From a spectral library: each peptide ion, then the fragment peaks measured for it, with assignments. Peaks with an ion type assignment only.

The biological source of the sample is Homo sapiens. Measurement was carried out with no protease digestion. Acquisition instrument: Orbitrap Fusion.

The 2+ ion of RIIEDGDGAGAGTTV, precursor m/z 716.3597
[1431.705]=999 precursor+
[1296.616]=145 b14-H2O+
[984.472]=145 b10+
[1213.578]=122 b13+
[1055.509]=121 b11+
[927.451]=98 b9+
[1112.531]=95 b12+
[856.413]=73 b8+
[799.393]=72 b7+
[627.345]=57 b5+
[219.133]=53 y2+
[1027.514]=46 a11+
[1314.625]=39 b14+
[505.261]=23 y6+
[1185.583]=19 a13+
[201.123]=17 y2-H2O+
[1195.567]=16 b13-H2O+
[383.276]=15 b3+
[512.318]=14 b4+
[956.483]=14 a10+
[610.319]=13 b5-NH3+
[899.456]=13 a9+
[598.291]=13 b13-H2O++
[377.203]=11 y4+
[359.192]=11 y4-H2O+
[781.381]=10 b7-H2O+
Certainty: secure, 99%

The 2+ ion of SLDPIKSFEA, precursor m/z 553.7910
[791.429]=999 y7+
[906.455]=893 y8+
[173.128]=825 a2+
[86.096]=599 Imm-L/I
[1017.522]=438 b9+
[201.124]=378 b2+
[316.151]=331 b3+
[120.081]=175 Imm-F
[581.293]=146 y5+
[702.382]=142 int(PIKSFE)
[84.081]=122 Imm-K-NH3
[90.055]=101 y1+
[84.044]=95 Imm-E-H2O
[201.087]=79 y2-H2O+
[888.479]=77 b8+
[492.246]=73 int(KSFE)
[229.118]=51 int(LD)
[573.338]=47 int(PIKSF)
[185.092]=47 int(DP-CO)
[213.087]=46 int(DP)
[694.378]=45 y6+
[219.098]=43 y2+
Certainty: secure, 99%

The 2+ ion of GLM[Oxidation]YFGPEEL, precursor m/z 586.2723
[544.262]=999 y5+
[628.281]=902 b5+
[1040.440]=794 b9+
[86.096]=450 Imm-L/I
[132.102]=352 y1+
[318.148]=320 b3+
[911.394]=247 b8+
[685.299]=234 b6+
[243.133]=231 y2-H2O+
[854.397]=225 y7+
[691.330]=220 y6+
[120.081]=216 Imm-F
[413.168]=210 int(GPEE)
[600.286]=193 a5+
[481.212]=188 b4+
[487.239]=155 y4+
[143.118]=146 a2+
[453.217]=118 a4+
[171.112]=116 b2+
[136.076]=105 Imm-Y
[356.144]=105 int(PEE)
[102.055]=87 Imm-E
[155.081]=85 int(GP)
[261.144]=72 y2+
[84.044]=69 Imm-E-H2O
Certainty: secure, 99%

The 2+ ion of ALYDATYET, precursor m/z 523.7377
[120.066]=999 y1+
[136.076]=906 Imm-Y
[844.336]=825 y7-H2O+
[927.410]=802 b8+
[157.133]=599 a2+
[86.096]=473 Imm-L/I
[102.055]=456 y1-H2O+
[231.098]=377 y2-H2O+
[185.129]=375 b2+
[635.305]=290 b6+
[780.357]=283 b7-H2O+
[909.401]=262 b8-H2O+
[862.346]=233 y7+
[798.367]=210 b7+
[394.162]=199 y3-H2O+
[617.294]=185 b6-H2O+
[279.098]=177 int(YD)
[84.044]=164 Imm-E-H2O
[681.273]=155 y6-H2O+
[293.114]=154 int(YE)
[534.257]=141 b5+
[265.119]=122 int(TY)
[249.109]=116 y2+
[270.109]=110 int(DAT-H2O)
[463.220]=108 b4+
[412.172]=99 y3+
[566.246]=94 y5-H2O+
[237.124]=90 int(TY-CO)
[348.192]=89 b3+
[350.135]=84 int(YDA)
[513.220]=78 y4+
[451.183]=72 int(YDAT)
[392.183]=70 int(LYD)
[495.210]=60 y4-H2O+
[251.103]=55 int(YD-CO)
[288.120]=54 int(DAT)
[899.414]=40 a8+
[247.108]=39 int(TY-H2O)
[187.071]=37 int(DA)
[506.262]=37 a5+
Certainty: secure, 99%